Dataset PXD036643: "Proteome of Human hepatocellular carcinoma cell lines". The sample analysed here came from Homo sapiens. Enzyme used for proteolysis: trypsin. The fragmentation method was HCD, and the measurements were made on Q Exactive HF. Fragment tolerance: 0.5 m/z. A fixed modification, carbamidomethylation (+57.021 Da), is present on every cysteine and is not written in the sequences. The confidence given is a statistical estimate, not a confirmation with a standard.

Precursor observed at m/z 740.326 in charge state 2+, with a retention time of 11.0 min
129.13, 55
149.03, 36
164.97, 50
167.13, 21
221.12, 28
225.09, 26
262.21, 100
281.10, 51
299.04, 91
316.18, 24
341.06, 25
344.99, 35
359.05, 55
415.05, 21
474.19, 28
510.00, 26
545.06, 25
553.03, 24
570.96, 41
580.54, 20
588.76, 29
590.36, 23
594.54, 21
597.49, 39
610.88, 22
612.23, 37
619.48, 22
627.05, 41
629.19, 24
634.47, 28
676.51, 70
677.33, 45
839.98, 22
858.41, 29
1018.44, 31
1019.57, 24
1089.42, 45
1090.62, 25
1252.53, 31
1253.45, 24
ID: KVYACSHCPDSR (99%)
Formula: C60H94N20O20S2 | Explained intensity: 34% | Protein's organism: Homo sapiens | Measured neutral mass: 1478.637 Da | Residues whose order the peaks leave open: S6-H7, P9-D10, S11-R12
Peak identities:
y2+: 262.21
y4+: 474.19
y5+: 634.47
y7+: 858.41
y8+: 1018.44
y8++: 510.00
y9+: 1089.42
y10+: 1252.53
y10++: 627.05
y11++: 676.51
y8+ isotope: 1019.57
y10+ isotope: 1253.45